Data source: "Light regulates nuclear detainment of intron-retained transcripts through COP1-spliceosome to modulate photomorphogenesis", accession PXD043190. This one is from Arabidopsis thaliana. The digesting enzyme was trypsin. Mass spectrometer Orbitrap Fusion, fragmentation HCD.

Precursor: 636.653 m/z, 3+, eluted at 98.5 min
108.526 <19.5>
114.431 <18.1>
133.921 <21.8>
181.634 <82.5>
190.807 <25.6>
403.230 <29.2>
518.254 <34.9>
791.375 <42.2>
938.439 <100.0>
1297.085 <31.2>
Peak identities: 403.230 y3 +LDR, 518.254 y4 +D, 791.375 b6, 938.439 b7 +F
Peptide: INDRYEFPLELDLDR (prob. 0.90)
Modified residues: none; Theoretical neutral mass: 1906.9425 Da; Intensity explained: 51%; Backbone bonds with an ion: 4 of 14; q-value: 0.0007; Order taken from the database: I1-E6, P8-L11, L13-R15